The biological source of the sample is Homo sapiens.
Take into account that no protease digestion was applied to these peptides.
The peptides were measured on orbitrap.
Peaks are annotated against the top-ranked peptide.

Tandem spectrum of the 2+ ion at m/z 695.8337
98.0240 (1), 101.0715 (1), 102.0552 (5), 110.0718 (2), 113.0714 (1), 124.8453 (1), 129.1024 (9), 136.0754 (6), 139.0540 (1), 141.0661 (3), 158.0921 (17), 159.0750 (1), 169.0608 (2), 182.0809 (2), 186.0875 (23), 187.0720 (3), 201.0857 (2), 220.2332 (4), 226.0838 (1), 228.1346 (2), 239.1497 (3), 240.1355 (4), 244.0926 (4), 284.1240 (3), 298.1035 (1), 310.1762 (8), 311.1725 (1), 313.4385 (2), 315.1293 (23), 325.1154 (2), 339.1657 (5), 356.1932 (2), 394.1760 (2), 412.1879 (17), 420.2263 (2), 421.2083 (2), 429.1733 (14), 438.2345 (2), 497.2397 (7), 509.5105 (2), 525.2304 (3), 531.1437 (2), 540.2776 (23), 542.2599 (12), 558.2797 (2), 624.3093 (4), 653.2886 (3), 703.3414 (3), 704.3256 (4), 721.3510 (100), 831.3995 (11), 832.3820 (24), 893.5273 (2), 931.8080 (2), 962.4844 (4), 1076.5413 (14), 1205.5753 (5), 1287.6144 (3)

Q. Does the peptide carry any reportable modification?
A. No, none.

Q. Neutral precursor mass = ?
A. 1389.653 Da; that is (m/z − 1.00728) times 2.

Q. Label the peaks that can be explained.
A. 182.0809 (y1); 310.1762 (y2); 438.2345 (y3); 721.3510 (y6); 962.4844 (y8); 1076.5413 (y9); 1205.5753 (y10); 186.0875 (b2); 315.1293 (b3); 429.1733 (b4); 542.2599 (b5); 420.2263 (y3-H2O); 421.2083 (y3-NH3); 703.3414 (y6-H2O); 704.3256 (y6-NH3); 831.3995 (y7-H2O); 832.3820 (y7-NH3); 169.0608 (b2-NH3); 298.1035 (b3-NH3); 525.2304 (b5-NH3); 653.2886 (b6-NH3); 158.0921 (a2); 159.0750 (internal-GE-CO); 187.0720 (internal-GE); 201.0857 (internal-AE); 226.0838 (internal-EN-H2O); 228.1346 (internal-NI); 244.0926 (internal-EN); 284.1240 (internal-PGE); 356.1932 (internal-NIQ); 540.2776 (internal-PGEQK); 101.0715 (imm. Q); 102.0552 (imm. E); 136.0754 (imm. Y)

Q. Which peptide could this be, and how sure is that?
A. NAENIQPGEQKY [99%]

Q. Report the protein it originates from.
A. Eukaryotic translation initiation factor 4 gamma 1 (EIF4G1, Q04637), residues 583 to 594.